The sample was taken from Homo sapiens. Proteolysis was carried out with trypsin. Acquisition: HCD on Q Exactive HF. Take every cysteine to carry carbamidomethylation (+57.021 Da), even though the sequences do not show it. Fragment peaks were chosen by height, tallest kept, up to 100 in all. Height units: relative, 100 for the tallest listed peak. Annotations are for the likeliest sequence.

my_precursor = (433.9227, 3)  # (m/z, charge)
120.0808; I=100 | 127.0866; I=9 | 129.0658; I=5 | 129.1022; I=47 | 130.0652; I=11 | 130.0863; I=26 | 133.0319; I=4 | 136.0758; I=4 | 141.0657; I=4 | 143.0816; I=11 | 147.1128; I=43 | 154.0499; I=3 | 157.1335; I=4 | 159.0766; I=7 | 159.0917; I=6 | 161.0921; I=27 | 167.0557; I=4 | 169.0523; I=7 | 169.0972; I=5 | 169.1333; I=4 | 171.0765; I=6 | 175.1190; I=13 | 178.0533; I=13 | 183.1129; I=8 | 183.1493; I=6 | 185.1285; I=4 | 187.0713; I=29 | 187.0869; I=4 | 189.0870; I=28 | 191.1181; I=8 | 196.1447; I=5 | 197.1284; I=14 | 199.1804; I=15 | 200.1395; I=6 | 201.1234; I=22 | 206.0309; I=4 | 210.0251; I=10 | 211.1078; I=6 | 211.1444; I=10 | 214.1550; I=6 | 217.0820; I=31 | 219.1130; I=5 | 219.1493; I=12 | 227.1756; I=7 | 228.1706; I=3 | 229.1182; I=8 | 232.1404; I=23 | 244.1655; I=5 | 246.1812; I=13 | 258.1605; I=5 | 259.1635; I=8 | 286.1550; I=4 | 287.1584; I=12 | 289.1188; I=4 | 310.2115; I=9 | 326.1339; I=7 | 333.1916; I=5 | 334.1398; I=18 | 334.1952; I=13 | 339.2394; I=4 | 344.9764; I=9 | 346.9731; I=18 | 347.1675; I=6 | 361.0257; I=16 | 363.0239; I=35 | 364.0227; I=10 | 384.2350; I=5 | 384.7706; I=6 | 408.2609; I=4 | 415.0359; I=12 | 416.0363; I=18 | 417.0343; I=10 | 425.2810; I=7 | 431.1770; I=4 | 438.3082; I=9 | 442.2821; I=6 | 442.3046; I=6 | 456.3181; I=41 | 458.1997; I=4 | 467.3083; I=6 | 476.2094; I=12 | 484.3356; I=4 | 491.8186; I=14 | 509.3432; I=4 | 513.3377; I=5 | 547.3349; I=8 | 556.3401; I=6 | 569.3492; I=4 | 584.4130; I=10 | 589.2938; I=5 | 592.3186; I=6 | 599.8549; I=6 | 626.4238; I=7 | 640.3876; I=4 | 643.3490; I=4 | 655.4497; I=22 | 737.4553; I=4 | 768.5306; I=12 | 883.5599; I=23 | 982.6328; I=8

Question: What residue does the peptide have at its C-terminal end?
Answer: Lysine, K.

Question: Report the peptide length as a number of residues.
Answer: Its length is 12 residues.

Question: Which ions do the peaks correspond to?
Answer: 147.1128 is y1 +K, 246.1812 is y2 +V, 456.3181 is y4 +PL, 584.4130 is y5 +K, 655.4497 is y6 +A, 768.5306 is y7 +L, 384.7706 is y7^2, 883.5599 is y8 +D, 442.2821 is y8^2, 982.6328 is y9 +V, 491.8186 is y9^2, 556.3401 is y10^2 +E, 599.8549 is y11^2 +S, 189.0870 is b2 +TS, 129.1022 is y1-H2O, 130.0863 is y1-NH3, 228.1706 is y2-H2O, 438.3082 is y4-H2O, 547.3349 is y10-H2O^2, 171.0765 is b2-H2O, 161.0921 is a2, 310.2115 is internal PLV, 339.2394 is internal KPL, 431.1770 is internal SEVD

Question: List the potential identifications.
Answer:
  TSEVDLAKPLVK	99%

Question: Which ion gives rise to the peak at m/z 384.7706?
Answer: For m/z 384.7706, the assignment is y7^2: the last 7 residues (LAKPLVK), charge 2+.